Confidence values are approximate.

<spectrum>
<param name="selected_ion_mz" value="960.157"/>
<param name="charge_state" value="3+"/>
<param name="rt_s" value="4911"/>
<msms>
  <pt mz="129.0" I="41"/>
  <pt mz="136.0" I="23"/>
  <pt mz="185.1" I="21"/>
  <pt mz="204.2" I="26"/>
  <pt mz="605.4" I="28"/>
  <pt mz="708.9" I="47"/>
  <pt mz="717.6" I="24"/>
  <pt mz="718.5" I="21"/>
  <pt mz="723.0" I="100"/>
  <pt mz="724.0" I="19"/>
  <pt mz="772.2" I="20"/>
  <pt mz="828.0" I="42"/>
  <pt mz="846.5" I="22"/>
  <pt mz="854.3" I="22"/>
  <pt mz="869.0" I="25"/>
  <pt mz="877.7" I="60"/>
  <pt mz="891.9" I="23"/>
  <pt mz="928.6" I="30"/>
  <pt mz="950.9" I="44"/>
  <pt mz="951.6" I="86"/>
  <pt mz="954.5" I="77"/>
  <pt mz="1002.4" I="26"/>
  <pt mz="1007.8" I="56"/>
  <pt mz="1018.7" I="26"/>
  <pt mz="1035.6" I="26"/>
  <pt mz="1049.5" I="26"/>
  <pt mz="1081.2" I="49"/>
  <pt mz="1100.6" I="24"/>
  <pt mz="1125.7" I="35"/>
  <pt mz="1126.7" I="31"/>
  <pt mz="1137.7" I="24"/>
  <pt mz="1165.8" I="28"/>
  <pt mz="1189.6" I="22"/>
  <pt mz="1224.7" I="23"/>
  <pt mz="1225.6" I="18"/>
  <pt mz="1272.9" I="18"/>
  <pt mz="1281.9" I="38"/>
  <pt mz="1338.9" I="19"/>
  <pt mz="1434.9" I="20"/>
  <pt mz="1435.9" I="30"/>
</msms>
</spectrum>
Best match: RKENGWYDEEHPLVFLFLGSSGIGK [0.90]
Molecular formula: C133H196N34O38 | Calculated monoisotopic mass: 2877.4450 Da | Intensity explained: 58% | Protein's organism: Mus musculus | Stretches of unproven order: R1-D8, E9-H11, P12-L13, G19-G22, G24-K25
Peaks accounted for:
- 723.0: b11^2
- 954.5: p-H2O^3
- 877.7: b14^2
- 1007.8: b16^2
- 1081.2: b17^2
- 950.9: b15^2
- 828.0: b13^2
- 129.0: a1 or y1-H2O
- 1281.9: b22^2
- 1125.7: y11
- 1126.7: y11 iso1
- 605.4: y7
- 204.2: y2
- 1049.5: b8
- 1137.7: b18^2
- 136.0: imm Y
- 1224.7: y12
- 1434.9: y14
- 1272.9: b22-H2O^2
- 1225.6: y12 iso1

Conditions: The specimen is from Mus musculus. Experimental condition: strain: TX1072 female embryonic stem cell line or derived clone; material: embryonic stem cell nuclear extract; extract: anti-FLAG immunoprecipitation, on-bead digest. The protein sample was treated with trypsin for digestion. The spectra come from Orbitrap Fusion, and fragmentation was by HCD. MS2 resolution: low (0.5 m/z tolerance).